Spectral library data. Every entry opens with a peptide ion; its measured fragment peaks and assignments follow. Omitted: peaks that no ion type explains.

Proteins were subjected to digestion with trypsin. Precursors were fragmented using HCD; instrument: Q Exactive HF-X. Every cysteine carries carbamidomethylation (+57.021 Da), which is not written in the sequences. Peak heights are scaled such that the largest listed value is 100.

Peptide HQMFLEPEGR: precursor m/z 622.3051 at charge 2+
(101.073 5) "imm(Q)"
(102.057 6) "imm(E)"
(110.073 100) "imm(H)"
(120.082 8) "imm(F)"
(175.121 8) "y1"
(232.143 24) "y2"
(248.117 12) "b2-18"
(249.101 33) "b2-17"
(266.128 68) "b2"
(379.160 18) "b3-18"
(397.171 11) "b3"
(441.217 6) "y4-17"
(458.241 46) "y4"
(544.239 8) "b4"
(544.770 15) "y9-18^2"
(587.287 16) "y5"
(613.302 9) "parent-18^2"
(657.320 5) "b5"
(700.370 25) "y6"
(786.364 10) "b6"
(847.440 41) "y7"
(978.483 94) "y8"
(1089.517 9) "y9-17"
(1106.543 35) "y9"
Conf.: 99%

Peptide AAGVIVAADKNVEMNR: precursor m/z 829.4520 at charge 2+
(112.089 6) "imm(R-17)"
(143.084 6) "b2"
(175.121 16) "y1"
(200.106 27) "b3"
(213.163 4) "int. VI"
(228.138 6) "int. AGV"
(270.185 6) "int. GVI"
(271.180 65) "a4"
(289.168 4) "y2"
(299.175 99) "b4"
(341.223 14) "int. AGVI"
(384.267 21) "a5"
(412.260 49) "b5"
(420.207 13) "y3"
(511.329 23) "b6"
(549.254 9) "y4"
(574.286 16) "y10^2"
(582.372 13) "b7"
(623.822 33) "y11^2"
(648.325 6) "y5"
(680.365 46) "y12^2"
(729.902 6) "y13^2"
(758.408 21) "y14^2"
(762.366 17) "y6"
(820.445 8) "parent-18^2"
(820.938 13) "parent-17^2"
(890.465 33) "y7"
(1005.491 32) "y8"
(1076.528 60) "y9"
(1147.567 100) "y10"
(1229.609 4) "y11-17"
(1246.638 81) "y11"
(1359.721 37) "y12"
Conf.: 99%

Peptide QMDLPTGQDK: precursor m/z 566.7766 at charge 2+
(101.073 21) "a1"
(129.104 37) "y1-18"
(130.088 18) "y1-17"
(147.115 32) "y1"
(159.078 7) "int. TG"
(183.152 16) "int. LP-28"
(211.147 11) "int. LP"
(232.115 9) "a2"
(242.099 7) "b2-18"
(243.083 11) "b2-17"
(262.143 9) "y2"
(323.169 14) "y6^2"
(357.128 18) "b3-18"
(358.110 23) "b3-17"
(375.138 7) "b3"
(447.226 14) "y4"
(470.213 13) "b4-18"
(557.771 58) "parent-18^2"
(645.329 100) "y6"
(758.418 11) "y7"
(873.444 23) "y8"
Conf.: 99%

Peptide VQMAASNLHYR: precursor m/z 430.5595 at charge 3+
(104.055 45) "imm(M)"
(110.073 27) "imm(H)"
(136.078 28) "imm(Y)"
(175.122 44) "y1"
(200.143 23) "a2"
(211.111 57) "b2-17"
(228.138 87) "b2"
(274.126 25) "int. MAA"
(338.187 58) "y2"
(395.208 52) "y6^2"
(466.249 74) "y8^2"
(475.248 82) "y3"
(531.769 33) "y9^2"
(586.793 24) "y10-18^2"
(587.285 35) "y10-17^2"
(702.378 37) "y5"
(789.412 83) "y6"
(860.449 100) "y7"
(931.488 63) "y8"
Conf.: 99%